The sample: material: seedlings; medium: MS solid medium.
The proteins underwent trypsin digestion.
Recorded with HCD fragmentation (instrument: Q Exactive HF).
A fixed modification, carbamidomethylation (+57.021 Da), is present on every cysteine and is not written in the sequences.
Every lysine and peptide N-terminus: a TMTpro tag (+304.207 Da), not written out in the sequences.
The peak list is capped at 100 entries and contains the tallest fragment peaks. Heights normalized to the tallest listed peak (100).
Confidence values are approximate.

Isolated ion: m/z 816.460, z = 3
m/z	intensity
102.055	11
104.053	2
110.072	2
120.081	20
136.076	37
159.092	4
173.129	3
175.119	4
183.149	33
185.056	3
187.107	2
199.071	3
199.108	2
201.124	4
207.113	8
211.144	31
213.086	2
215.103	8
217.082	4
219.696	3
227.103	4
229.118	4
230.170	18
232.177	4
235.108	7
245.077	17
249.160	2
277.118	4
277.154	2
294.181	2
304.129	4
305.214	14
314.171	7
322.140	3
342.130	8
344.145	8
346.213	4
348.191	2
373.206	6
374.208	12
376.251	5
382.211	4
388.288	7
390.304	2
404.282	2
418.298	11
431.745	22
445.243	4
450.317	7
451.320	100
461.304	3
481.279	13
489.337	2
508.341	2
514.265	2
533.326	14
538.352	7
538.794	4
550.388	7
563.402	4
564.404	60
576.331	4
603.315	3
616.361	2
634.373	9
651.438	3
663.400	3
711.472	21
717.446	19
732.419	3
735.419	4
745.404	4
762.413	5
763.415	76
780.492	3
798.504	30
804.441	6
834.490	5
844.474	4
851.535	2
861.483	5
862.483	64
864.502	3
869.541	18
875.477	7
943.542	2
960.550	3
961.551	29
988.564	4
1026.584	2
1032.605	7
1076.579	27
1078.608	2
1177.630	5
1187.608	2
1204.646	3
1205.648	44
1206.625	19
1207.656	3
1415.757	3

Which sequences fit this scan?
LDTEVVDEPLYASFLK (high)

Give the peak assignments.
* 451.320 = y1
* 564.404 = y2
* 711.472 = y3
* 798.504 = y4
* 869.541 = y5
* 1032.605 = y6
* 418.298 = b1
* 533.326 = b2
* 634.373 = b3
* 763.415 = b4
* 862.483 = b5
* 961.551 = b6
* 1076.579 = b7
* 1415.757 = b10
* 780.492 = y4-H2O
* 851.535 = y5-H2O
* 616.361 = b3-H2O
* 745.404 = b4-H2O
* 844.474 = b5-H2O
* 943.542 = b6-H2O
* 1187.608 = b8-H2O
* 390.304 = a1
* 735.419 = a4
* 834.490 = a5
* 183.149 = PL-CO internal
* 187.107 = VD-CO internal
* 199.071 = DT-H2O internal
* 199.108 = EP-CO internal
* 201.124 = EV-CO internal
* 207.113 = YA-CO internal
* 211.144 = PL internal
* 215.103 = VD internal
* 217.082 = DT internal
* 227.103 = EP internal
* 229.118 = EV internal
* 235.108 = YA internal
* 245.077 = DE internal
* 249.160 = LY-CO internal
* 277.154 = LY internal
* 304.129 = YAS-H2O internal
* 314.171 = VVD internal
* 322.140 = YAS internal
* 342.130 = DEP internal
* 344.145 = VDE internal
* 348.191 = LYA internal
* 374.208 = PLY internal
* 445.243 = PLYA internal
* 102.055 = Imm-E
* 120.081 = Imm-F
* 136.076 = Imm-Y
* 305.214 = intact tag
Another precursor seems to contribute: GVDLDALLDM[Oxidation]STDDLVK (3+, m/z 815.44): b2 461.304, y2 550.388, b3 576.331, b5 804.441, b6 875.477, b7 988.564